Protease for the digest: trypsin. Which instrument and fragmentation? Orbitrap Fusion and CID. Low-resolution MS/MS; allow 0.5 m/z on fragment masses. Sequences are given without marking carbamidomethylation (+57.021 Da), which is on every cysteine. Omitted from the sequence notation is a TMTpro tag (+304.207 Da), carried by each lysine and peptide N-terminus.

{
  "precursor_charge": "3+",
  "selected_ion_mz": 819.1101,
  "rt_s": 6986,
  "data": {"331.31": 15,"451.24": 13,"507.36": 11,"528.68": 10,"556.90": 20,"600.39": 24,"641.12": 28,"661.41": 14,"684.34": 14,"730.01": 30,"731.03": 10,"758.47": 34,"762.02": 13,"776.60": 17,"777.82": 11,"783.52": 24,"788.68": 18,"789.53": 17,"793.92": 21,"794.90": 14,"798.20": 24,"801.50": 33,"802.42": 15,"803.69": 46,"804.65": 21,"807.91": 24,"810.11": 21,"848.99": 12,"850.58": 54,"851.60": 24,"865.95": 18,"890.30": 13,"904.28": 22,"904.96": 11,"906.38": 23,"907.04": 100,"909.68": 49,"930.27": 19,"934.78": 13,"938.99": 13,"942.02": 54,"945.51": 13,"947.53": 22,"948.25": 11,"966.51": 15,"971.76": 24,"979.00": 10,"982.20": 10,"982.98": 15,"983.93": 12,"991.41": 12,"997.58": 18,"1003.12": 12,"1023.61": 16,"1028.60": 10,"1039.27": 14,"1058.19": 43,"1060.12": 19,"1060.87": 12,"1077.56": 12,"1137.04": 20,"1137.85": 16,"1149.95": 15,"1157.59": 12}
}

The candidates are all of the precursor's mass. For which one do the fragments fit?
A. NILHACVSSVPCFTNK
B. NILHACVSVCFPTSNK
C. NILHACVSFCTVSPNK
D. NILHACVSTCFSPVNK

Option: B; peptide: NILHACVSVCFPTSNK. How many b and y ions match? 8 for A, 13 for B, 11 for C and 11 for D.

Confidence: 0.99
Ion assignments: y(1) = 451.24, b(6)++ = 507.36, b(7)++ = 556.90, b(8)++ = 600.39, b(10)++ = 730.01, b(11)++ = 803.69, y(5) = 850.58, y(5) M+1 = 851.60, y(6) = 997.58, b(15)++ = 1003.12, y(7) = 1157.59